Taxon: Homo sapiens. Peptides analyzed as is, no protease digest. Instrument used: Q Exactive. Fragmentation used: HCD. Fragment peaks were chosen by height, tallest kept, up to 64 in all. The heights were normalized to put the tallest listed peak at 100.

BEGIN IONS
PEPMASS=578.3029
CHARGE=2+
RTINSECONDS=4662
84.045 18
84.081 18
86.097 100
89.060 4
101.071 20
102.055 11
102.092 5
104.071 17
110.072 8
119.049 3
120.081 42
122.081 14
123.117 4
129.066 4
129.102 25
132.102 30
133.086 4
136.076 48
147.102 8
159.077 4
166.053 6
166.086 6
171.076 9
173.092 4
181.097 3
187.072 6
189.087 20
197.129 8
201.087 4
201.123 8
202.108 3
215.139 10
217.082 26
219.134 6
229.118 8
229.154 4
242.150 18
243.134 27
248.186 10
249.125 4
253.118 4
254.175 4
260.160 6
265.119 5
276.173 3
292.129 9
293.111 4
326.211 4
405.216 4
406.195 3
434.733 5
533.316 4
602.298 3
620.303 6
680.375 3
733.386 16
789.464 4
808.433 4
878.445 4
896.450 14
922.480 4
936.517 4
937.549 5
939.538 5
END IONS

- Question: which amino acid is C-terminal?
  L/I (leucine or isoleucine).

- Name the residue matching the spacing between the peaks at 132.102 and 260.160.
  The spacing comes out at 128.058. That corresponds to glutamine (Q), residue mass 128.059.

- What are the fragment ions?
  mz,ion
84.05,imm(Q-NH3)
84.08,imm(K-NH3)
86.10,imm(L/I)
101.07,imm(Q)
120.08,imm(F)
132.10,y1
136.08,imm(Y)
189.09,a2
217.08,b2
242.15,y2-H2O
243.13,y2-NH3
260.16,y2
276.17,internal FK
292.13,internal YQ
405.22,y3-H2O
406.20,y3-NH3
602.30,b5-H2O
620.30,b5
733.39,b6
878.45,b7-H2O
896.45,b7
939.54,y7

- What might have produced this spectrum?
  #1 TDFKQLYQI, 90%